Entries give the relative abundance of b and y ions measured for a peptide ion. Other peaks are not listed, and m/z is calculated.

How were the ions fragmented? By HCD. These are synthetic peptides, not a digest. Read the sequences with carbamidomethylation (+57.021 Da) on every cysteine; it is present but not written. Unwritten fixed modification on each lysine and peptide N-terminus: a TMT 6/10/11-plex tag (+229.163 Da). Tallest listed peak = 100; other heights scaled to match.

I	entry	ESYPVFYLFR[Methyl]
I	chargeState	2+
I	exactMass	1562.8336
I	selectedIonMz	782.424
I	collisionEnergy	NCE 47
m/z|Height|Annotation
189.135|73|y1
336.203|8|y2
359.213|69|b1
446.245|72|b2
449.287|4|y3
609.308|100|b3
612.350|3|y4
706.361|17|b4
759.419|3|y5
805.429|36|b5
858.487|2|y6
952.498|11|b6
955.540|3|y7
1205.635|1|y9

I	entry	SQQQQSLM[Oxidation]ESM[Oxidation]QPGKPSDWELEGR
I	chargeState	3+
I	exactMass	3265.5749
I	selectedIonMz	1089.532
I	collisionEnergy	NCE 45
m/z|Height|Annotation
175.119|20|y1
232.140|46|y2
317.202|30|b1
361.183|7|y3
395.198|3|y6++
445.261|43|b2
474.267|26|y4
573.319|49|b3
603.310|7|y5
701.378|45|b4
789.389|100|y6
800.420|16|y12++
829.437|38|b5
904.416|8|y7
916.469|38|b6
991.448|4|y8
1029.553|20|b7
1088.501|41|y9
1411.668|2|y22++
1502.780|3|y11
1599.833|5|y12

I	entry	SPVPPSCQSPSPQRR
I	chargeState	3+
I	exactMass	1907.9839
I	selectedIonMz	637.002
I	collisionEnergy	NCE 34
m/z|Height|Annotation
175.119|32|y1
278.669|8|y4++
317.202|51|b1
331.220|2|y2
370.712|13|y6++
414.228|5|y7++
478.257|7|y8++
513.323|100|b3
556.331|2|y4
650.315|3|y11++
698.841|45|y12++
740.416|8|y6
748.375|2|y13++
794.461|7|b6
796.902|66|y14++
827.448|4|y7
867.943|21|b14++
954.492|3|b7
1082.550|2|b8
1169.582|5|b9

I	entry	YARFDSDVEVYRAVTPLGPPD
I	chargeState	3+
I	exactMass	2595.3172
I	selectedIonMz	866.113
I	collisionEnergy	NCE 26
m/z|Height|Annotation
231.098|2|y2
328.150|6|y3
385.172|2|y4
441.737|2|b5++
542.767|3|b7++
595.309|1|y6
866.462|100|y9
950.991|2|b14++
1001.515|2|b15++
1106.584|4|b17++
1135.094|10|b18++

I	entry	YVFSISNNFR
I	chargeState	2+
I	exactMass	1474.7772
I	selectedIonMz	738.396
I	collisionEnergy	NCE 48
m/z|Height|Annotation
175.119|61|y1
322.187|16|y2
393.234|100|b1
419.214|17|y7++
436.230|8|y3
492.302|64|b2
550.273|5|y4
637.305|8|y5
639.370|46|b3
726.402|46|b4
750.389|4|y6
837.421|6|y7
839.486|4|b5
926.518|5|b6
984.490|8|y8
1083.558|4|y9

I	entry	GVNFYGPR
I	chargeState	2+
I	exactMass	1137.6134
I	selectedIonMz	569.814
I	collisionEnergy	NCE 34
m/z|Height|Annotation
175.119|34|y1
272.172|17|y2
287.192|21|b1
329.193|18|y3
386.260|28|b2
492.257|15|y4
500.303|63|b3
639.325|10|y5
647.371|100|b4
753.368|18|y6
810.435|62|b5
852.436|9|y7
867.456|67|b6

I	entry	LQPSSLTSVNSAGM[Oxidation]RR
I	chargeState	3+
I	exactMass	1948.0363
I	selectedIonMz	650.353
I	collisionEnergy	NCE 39
m/z|Height|Annotation
166.114|4|y2++
175.119|57|y1
343.254|52|b1
347.177|4|y6++
471.313|100|b2
655.398|17|b4
739.873|4|y14++
742.430|48|b5
855.514|17|b6
956.561|9|b7
1043.593|9|b8

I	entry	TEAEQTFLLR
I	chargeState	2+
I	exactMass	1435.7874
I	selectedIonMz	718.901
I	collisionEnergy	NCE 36
m/z|Height|Annotation
175.119|100|y1
288.203|13|y2
401.287|6|y3
548.355|50|y4
889.446|86|b6
1036.515|39|b7
1149.599|16|b8
1262.683|9|b9

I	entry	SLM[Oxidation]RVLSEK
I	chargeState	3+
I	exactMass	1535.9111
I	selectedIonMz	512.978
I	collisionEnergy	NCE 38
m/z|Height|Annotation
317.202|17|b1
353.221|8|y4++
367.215|17|b4++
376.276|67|y1
430.286|33|b2
480.806|17|y6++
505.318|46|y2
577.322|4|b3
592.350|100|y3
705.434|42|y4
804.503|21|y5

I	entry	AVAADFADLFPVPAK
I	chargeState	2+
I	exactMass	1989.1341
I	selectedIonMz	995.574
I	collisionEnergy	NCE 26
m/z|Height|Annotation
301.207|6|b1
376.276|15|y1
400.276|15|b2
447.313|1|y2
471.313|11|b3
542.350|13|b4
544.366|100|y3
643.434|2|y4
657.377|34|b5
740.487|86|y5
804.445|12|b6
875.482|11|b7
887.555|26|y6
990.509|33|b8
1000.639|24|y7
1103.593|23|b9
1115.666|7|y8
1186.703|5|y9
1250.662|32|b10
1333.772|7|y10
1446.783|13|b12
1448.799|3|y11
1519.836|1|y12
1590.873|1|y13

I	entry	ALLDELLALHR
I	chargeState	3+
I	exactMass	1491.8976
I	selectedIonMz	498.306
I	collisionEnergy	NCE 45
m/z|Height|Annotation
175.119|41|y1
301.207|36|b1
312.178|19|y2
414.291|51|b2
425.262|20|y3
496.299|44|y4
527.375|26|b3
609.383|40|y5
642.402|100|b4
771.445|41|b5
884.529|14|b6

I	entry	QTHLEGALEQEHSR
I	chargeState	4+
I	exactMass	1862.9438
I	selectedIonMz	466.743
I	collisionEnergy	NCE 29
m/z|Height|Annotation
175.119|7|y1
200.109|13|y3++
262.151|19|y2
264.630|4|y4++
298.671|44|b3++
300.151|2|y7+++
328.659|3|y5++
355.213|16|b4++
358.229|4|b1
393.180|6|y6++
399.210|37|y3
419.735|22|b5++
423.546|1|y11+++
448.245|39|b6++
449.723|6|y7++
459.276|16|b2
469.232|3|y12+++
483.764|100|b7++
485.241|5|y8++
513.752|24|y9++
528.253|32|y4
534.941|1|b12+++
540.306|32|b8++
578.273|22|y10++
596.335|35|b3
604.827|38|b9++
634.815|13|y11++
656.311|26|y5
668.857|8|b10++
709.419|2|b4
733.378|4|b11++
785.354|18|y6
898.438|6|y7
966.521|3|b7
1026.496|4|y9

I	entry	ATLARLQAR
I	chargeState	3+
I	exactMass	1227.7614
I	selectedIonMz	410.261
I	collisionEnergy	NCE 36
m/z|Height|Annotation
175.119|100|y1
246.156|23|y2
301.207|30|b1
322.204|4|y5++
371.742|31|b5++
374.215|37|y3
402.255|90|b2
428.284|8|b6++
464.788|20|y8++
487.299|61|y4
492.314|34|b7++
515.339|67|b3
527.832|22|b8++
586.376|24|b4